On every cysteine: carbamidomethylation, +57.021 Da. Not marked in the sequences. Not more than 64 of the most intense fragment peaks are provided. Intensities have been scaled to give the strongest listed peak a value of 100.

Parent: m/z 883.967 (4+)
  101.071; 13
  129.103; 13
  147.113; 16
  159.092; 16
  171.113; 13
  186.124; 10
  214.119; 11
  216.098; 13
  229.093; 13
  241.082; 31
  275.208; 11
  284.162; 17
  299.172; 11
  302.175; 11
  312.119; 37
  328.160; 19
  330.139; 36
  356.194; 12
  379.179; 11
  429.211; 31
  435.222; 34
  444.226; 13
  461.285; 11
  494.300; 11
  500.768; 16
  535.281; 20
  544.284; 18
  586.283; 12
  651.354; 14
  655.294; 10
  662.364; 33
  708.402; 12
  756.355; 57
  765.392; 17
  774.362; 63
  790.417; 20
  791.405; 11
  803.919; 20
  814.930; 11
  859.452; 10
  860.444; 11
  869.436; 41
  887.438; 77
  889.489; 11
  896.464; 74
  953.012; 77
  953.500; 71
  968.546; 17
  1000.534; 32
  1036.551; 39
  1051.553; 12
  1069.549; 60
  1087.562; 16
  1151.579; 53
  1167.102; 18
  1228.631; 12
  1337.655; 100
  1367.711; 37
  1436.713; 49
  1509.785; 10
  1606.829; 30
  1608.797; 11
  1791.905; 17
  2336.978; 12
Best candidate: (ac)-KQDATSTIISITNNVIGQGLVWDFVQSNWKK (85%)
Formula: C159H250N42O49; Intensity explained: 80%; Backbone bonds with an ion: 23 of 30; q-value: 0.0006; Protein: Aminopeptidase N (ANPEP, P15144); Protein's organism: Homo sapiens; Neutral mass: 3531.839 Da; Order not shown by the fragments: D3-T5, S6-T7, G17-Q18, G19-L20, S27-N28
Ion assignments: {"y10": 1337.66, "y16++": 953.01, "b8": 887.44, "y15++": 896.46, "b7": 774.36, "b10-H2O": 1069.55, "b7-H2O": 756.36, "y9": 1151.58, "y11": 1436.71, "b8-H2O": 869.44, "y8": 1036.55, "internal-TNN": 330.14, "b8-H2O++": 435.22, "y5": 662.36, "b9": 1000.53, "internal-TNNV": 429.21, "y13": 1606.83, "y13++": 803.92, "y6": 790.42, "b10-H2O++": 535.28, "b6-H2O++": 328.16, "b10++": 544.28, "y20++": 1167.10, "y15": 1791.91, "b14++": 765.39, "b9++": 500.77, "y1": 147.11, "imm(W)": 159.09, "b10": 1087.56, "b12++": 651.35, "internal-NN": 229.09, "y1-H2O": 129.10, "b1": 171.11, "b8++": 444.23, "imm(Q)": 101.07, "internal-TN": 216.10, "internal-IGQG": 356.19, "b5": 586.28, "b2": 299.17, "y7": 889.49, "y2": 275.21, "internal-NV": 214.12, "b7-NH3++": 379.18, "y3": 461.29, "b15++": 814.93, "y14-NH3++": 859.45, "internal-NV-CO": 186.12, "b6-H2O": 655.29}

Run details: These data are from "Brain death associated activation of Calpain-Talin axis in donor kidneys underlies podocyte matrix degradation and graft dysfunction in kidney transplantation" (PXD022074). Sampled organism(s): Homo sapiens. Conditions of this sample: run type: fraction series; material: kidney cortex biopsy, pooled; fraction: gel slice 06. The protease here was trypsin. Analysis was carried out on Q Exactive HF.